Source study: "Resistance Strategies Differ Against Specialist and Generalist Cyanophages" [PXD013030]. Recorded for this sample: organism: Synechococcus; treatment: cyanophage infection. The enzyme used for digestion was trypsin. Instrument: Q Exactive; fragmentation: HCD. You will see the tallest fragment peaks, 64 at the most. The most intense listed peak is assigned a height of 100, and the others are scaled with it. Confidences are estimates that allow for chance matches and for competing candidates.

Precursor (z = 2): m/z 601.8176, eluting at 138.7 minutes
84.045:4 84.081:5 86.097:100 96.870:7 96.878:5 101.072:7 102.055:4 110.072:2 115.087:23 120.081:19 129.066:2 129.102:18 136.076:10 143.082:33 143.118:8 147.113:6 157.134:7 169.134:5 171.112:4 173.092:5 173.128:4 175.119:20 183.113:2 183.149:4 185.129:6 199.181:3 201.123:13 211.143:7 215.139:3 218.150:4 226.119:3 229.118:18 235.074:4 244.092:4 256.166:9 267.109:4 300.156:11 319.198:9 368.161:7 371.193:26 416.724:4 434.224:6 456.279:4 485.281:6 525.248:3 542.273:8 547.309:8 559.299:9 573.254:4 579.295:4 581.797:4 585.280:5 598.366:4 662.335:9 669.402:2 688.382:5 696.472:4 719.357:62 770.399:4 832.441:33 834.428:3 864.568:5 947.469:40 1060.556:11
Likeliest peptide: AALDIGDLDTAK
Estimated confidence: almost certain
Precursor error: +1.3 ppm | Matched intensity: 70% | Bond coverage: 10 of 11 | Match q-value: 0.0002
Fragment matches:
* 147.113 = y1
* 218.150 = y2
* 319.198 = y3
* 434.224 = y4
* 547.309 = y5
* 662.335 = y6
* 719.357 = y7
* 832.441 = y8
* 416.724 = y8²⁺
* 947.469 = y9
* 1060.556 = y10
* 143.082 = b2
* 256.166 = b3
* 371.193 = b4
* 129.102 = y1-H2O
* 201.123 = y2-NH3
* 115.087 = a2
* 143.118 = internal-IG-CO
* 157.134 = internal-AL-CO
* 171.112 = internal-IG
* 173.092 = internal-TA
* 185.129 = internal-AL
* 229.118 = internal-LD
* 300.156 = internal-ALD
* 84.081 = immonium K-NH3
* 86.097 = immonium L/I